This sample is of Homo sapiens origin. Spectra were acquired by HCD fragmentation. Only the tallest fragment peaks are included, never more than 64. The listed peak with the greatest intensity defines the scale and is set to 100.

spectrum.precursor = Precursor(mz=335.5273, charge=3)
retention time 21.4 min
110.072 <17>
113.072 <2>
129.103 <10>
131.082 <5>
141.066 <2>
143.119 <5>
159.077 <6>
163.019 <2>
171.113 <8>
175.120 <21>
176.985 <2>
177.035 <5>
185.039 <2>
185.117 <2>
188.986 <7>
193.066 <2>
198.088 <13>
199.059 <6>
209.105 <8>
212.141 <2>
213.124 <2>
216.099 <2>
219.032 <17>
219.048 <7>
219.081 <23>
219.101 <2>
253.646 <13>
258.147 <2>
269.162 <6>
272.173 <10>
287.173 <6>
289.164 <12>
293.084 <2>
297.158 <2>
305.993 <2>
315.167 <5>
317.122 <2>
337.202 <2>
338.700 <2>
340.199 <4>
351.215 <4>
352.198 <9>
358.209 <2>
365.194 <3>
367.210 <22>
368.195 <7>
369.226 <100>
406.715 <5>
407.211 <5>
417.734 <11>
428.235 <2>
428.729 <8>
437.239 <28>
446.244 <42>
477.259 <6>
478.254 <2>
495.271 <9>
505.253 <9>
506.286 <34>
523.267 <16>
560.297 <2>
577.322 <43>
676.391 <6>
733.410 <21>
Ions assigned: y1 at 175.120 | y2 at 272.173 | y3 at 369.226 | y3++ at 185.117 | y4 at 506.286 | y4++ at 253.646 | y5 at 577.322 | y5++ at 289.164 | y6 at 676.391 | y6++ at 338.700 | y8++ at 417.734 | y9++ at 446.244 | b2 at 171.113 | b8 at 733.410 | y3-H2O at 351.215 | y3-NH3 at 352.198 | y5-NH3 at 560.297 | y9-H2O++ at 437.239 | a2 at 143.119 | GT-CO internal at 131.082 | GT-H2O internal at 141.066 | GT internal at 159.077 | GTG-H2O internal at 198.088 | AH internal at 209.105 | GTG internal at 216.099 | TGV internal at 258.147 | GTGV internal at 315.167 | GVAH internal at 365.194 | immonium H at 110.072
Peptide: IGTGVAHPPR
Probability: 0.99
Calculated mass: 1003.5563 Da
Matched intensity: 68%
Bonds covered: 8 of 9
From protein: Endoplasmic reticulum mannosyl-oligosaccharide 1,2-alpha-mannosidase (MAN1B1, Q9UKM7)
Residues: 379-388
Organism: Homo sapiens
Measured neutral mass: 1003.560 Da